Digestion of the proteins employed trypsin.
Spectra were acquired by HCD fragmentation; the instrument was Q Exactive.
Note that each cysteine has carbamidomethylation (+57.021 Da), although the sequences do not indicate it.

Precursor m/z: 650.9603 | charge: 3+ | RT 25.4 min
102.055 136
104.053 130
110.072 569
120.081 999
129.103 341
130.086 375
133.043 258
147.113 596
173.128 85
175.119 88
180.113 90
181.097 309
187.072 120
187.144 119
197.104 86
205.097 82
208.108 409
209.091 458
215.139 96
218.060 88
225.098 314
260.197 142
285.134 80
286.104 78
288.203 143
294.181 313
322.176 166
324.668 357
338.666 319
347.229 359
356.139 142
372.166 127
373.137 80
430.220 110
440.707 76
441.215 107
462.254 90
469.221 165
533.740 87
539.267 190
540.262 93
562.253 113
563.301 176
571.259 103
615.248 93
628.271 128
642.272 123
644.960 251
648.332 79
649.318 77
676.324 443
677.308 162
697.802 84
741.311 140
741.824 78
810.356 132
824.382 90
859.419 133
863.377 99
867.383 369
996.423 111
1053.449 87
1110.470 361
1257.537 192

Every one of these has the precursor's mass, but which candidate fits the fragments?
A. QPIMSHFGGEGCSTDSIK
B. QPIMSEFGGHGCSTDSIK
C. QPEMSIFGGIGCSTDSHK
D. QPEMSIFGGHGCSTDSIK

A fits best. Matched b and y ions per candidate: 15 for A, 11 for B, 2 for C and 9 for D.

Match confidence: 0.99
Peaks accounted for:
mz,ion
147.11,y1+
260.20,y2+
347.23,y3+
462.25,y4+
563.30,y5+
810.36,y7+
867.38,y8+
996.42,y9+
1053.45,y10+
1110.47,y11+
1257.54,y12+
697.80,y13++
741.31,y14++
863.38,y16++
571.26,b11++
129.10,y1-H2O+
130.09,y1-NH3+
208.11,b2-H2O+
209.09,b2-NH3+
322.18,b3-NH3+
539.27,b5-H2O+
676.32,b6-H2O+
677.31,b6-NH3+
338.67,b6-H2O++
824.38,b7-NH3+
440.71,b8-H2O++
469.22,b9-H2O++
533.74,b10-H2O++
562.25,b11-H2O++
642.27,b12-H2O++
644.96,precursor-H2O+++
187.07,internal GE
197.10,internal SH-CO
205.10,internal FG
218.06,internal GC
225.10,internal SH
285.13,internal HF
356.14,internal MSH
372.17,internal SHF
102.06,imm. E
104.05,imm. M
110.07,imm. H
120.08,imm. F
133.04,imm. C(cam)